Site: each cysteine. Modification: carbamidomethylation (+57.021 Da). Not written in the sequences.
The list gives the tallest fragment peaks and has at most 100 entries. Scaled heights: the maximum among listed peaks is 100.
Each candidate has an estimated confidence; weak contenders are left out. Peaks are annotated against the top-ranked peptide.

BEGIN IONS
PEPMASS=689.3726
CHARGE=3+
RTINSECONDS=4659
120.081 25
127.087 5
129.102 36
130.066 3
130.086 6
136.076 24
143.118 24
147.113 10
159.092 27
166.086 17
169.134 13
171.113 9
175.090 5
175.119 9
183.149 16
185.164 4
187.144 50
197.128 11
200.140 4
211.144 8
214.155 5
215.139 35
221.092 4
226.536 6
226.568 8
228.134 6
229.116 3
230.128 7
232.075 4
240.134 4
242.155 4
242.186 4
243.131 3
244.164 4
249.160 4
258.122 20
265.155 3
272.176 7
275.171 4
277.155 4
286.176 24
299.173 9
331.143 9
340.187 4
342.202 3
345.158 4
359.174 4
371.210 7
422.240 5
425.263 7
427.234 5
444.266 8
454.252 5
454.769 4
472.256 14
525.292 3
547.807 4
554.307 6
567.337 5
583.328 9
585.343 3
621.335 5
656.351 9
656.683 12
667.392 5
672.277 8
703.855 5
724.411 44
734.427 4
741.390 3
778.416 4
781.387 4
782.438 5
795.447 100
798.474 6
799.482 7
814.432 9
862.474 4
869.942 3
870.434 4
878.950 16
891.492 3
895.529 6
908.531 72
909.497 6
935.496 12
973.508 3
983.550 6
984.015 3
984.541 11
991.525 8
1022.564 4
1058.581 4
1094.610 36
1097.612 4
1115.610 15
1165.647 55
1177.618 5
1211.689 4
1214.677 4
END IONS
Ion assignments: 147.11 (y1 +K), 275.17 (y2 +Q), 422.24 (y3 +F), 781.39 (y6 +EMV), 909.50 (y7 +K), 1022.56 (y8 +L), 814.43 (y13++), 878.95 (y14++ +E), 935.50 (y15++ +L), 984.02 (y16++ +P), 656.35 (y16+++), 197.13 (b2 +VP), 129.10 (y1-H2O), 130.09 (y1-NH3), 891.49 (y7-H2O), 869.94 (y14-H2O++), 870.43 (y14-NH3++), 169.13 (a2), 120.08 (imm F), 656.68 (y16+++ 13C)
First choice: VPLESFNEKLKEMVFQK
Probability: 0.90
Alternative assignments: none found
Monoisotopic mass: 2065.0918 Da
Mass error: +2.0 ppm
Explained intensity: 18%
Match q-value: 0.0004
From protein: Glycine--tRNA ligase beta subunit (glyS, H9UCQ5)
Location: 331-347
Residues the ladder does not order: S5-K9, E12-V14
Looks chimeric with: AMSVEQIFNNVK, charge 2, m/z 690.35; its peaks: 621.34 (y5), 862.47 (y7), 991.53 (y8), 1177.62 (y10)

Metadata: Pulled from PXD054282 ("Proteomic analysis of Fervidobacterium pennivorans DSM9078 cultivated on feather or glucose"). organism=Fervidobacterium pennivorans DSM 9078. Conditions of this sample: strain: DSM 9078; genome: CP003260. The digest was prepared with trypsin. The mass spectrometer was Orbitrap Exploris 480.